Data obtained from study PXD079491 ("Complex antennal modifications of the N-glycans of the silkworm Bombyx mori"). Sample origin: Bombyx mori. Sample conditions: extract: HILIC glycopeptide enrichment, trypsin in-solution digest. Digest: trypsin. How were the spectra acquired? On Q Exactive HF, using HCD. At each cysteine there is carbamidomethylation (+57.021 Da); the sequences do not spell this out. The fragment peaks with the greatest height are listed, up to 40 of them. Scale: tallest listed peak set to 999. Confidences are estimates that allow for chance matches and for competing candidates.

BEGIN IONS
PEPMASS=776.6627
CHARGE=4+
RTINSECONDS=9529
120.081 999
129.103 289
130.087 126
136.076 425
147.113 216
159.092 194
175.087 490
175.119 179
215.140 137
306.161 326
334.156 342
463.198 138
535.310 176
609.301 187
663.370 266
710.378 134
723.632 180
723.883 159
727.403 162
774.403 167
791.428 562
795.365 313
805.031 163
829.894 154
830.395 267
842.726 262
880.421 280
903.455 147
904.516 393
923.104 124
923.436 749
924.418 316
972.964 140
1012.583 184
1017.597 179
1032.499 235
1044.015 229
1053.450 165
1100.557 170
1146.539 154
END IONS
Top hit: QKDELIIEGNSLEDVSSSAALIQQSTTVK
Confidence: 0.90
Alternatives: none found
Modifications: none | Precursor error: +9.2 ppm | Intensity explained: 39% | Bonds covered: 7 of 28 | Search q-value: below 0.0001 | From protein: Large ribosomal subunit protein uL6 (RpL9, Q5UAT1) | Residues: 138-166 | Precursor neutral mass: 3102.622 Da | Residues the ladder does not order: Q1-I6, I7-A20, S25-V28
Marked peaks:
y1	147.113
y5	535.310
y6	663.370
y7	791.428
y8	904.516
y9	1017.597
b6	727.403
b20^2	1044.015
b21^2	1100.557
y1-H2O	129.103
y1-NH3	130.087
y7-NH3	774.403
b2-H2O^2	120.081
b6-NH3	710.378